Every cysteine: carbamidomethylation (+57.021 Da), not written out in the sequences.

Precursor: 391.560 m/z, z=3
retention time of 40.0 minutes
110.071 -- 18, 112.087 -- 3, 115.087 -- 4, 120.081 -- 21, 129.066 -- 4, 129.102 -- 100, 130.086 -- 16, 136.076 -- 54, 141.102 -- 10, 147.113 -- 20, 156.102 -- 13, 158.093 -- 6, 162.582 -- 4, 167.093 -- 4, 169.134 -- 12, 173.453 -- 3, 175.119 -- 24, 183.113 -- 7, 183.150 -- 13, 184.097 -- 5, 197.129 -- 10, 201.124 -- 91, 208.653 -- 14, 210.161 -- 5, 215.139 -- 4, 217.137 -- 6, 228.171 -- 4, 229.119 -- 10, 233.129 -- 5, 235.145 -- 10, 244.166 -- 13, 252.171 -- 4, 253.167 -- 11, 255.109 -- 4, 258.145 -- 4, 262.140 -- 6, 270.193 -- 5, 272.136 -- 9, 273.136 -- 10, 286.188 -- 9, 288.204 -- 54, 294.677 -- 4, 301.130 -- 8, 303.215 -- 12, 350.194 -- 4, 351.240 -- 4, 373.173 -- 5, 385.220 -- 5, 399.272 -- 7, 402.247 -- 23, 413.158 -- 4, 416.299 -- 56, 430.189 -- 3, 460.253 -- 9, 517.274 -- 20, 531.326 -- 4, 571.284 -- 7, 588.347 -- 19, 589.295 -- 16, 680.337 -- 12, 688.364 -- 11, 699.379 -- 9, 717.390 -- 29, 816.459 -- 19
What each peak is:
129.102: y1-H2O+
201.124: a2+
416.299: y3+
717.390: y6+
147.113: y1+
816.459: y7+
588.347: y5+
130.086: y1-NH3+
208.653: y3++
303.215: y2+
229.119: b2+
286.188: y2-NH3+
699.379: y6-H2O+
399.272: y3-NH3+
385.220: int. DLR
350.194: y6-H2O++
531.326: y4+
294.677: y5++
112.087: imm. R-NH3
Suggested sequence: DIKVEGDLRK 99%
Chemical formula: C50H89N15O17 | Theoretical neutral mass: 1171.6561 Da | Explained intensity: 47% | Bond coverage: 8 of 9 | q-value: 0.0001 | Protein match: Small ribosomal subunit protein uS13 (rpsM, Q8RE41) | Residues: 62-71 | Protein's organism: Fusobacterium nucleatum | Order not fixed by the main ion series: D1-I2

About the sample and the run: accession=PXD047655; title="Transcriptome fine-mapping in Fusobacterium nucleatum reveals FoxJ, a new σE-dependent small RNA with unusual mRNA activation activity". Organism of origin: Fusobacterium nucleatum subsp. nucleatum ATCC 23726. The digesting enzyme was trypsin. Spectra were recorded on Orbitrap Fusion using HCD fragmentation.